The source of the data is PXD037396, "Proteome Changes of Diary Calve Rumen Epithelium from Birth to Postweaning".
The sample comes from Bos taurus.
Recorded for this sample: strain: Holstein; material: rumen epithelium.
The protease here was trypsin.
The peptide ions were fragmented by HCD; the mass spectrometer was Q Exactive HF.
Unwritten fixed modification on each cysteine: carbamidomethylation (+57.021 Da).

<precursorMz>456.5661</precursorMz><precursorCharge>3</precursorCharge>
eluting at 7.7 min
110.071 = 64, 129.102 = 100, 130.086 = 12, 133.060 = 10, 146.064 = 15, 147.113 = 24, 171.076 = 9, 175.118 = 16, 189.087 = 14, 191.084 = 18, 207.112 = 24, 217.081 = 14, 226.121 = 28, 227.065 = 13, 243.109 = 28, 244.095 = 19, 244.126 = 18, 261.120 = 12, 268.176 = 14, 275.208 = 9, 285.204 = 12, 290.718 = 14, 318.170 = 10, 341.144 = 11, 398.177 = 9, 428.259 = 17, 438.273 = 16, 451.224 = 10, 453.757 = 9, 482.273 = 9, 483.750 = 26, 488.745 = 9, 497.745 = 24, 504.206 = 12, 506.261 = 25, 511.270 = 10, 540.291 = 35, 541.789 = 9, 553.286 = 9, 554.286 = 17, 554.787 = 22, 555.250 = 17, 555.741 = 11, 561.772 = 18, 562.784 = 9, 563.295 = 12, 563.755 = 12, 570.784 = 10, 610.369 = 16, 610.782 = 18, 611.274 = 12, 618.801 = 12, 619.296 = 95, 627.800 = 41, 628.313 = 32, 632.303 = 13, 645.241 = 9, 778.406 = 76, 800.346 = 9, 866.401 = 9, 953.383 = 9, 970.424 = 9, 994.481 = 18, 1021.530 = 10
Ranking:
* IKRPIDCSHQN (confidence 99%)
Formula: C56H94N20O18S; Monoisotopic mass: 1366.6776 Da; Precursor mass error: -0.8 ppm; Share of listed intensity explained: 31%; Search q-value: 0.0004; From protein: Alpha-2-macroglobulin like 1 (A2ML1, F1MB32); Protein's organism: Bos taurus; Neutral mass: 1366.676 Da; Cleavage: one end was not made by the enzyme; Order taken from the database: R3-D6
Identified fragments:
110.071	H immonium
133.060	y1
243.109	y4++
244.095	y2-NH3
261.120	y2
398.177	y3
482.273	int RPID
554.286	b9++
554.787	b9++ isotope
555.250	y9-NH3++
563.755	y9++
618.801	y10-H2O++
619.296	y10-NH3++
627.800	y10++
645.241	y5
953.383	y8-NH3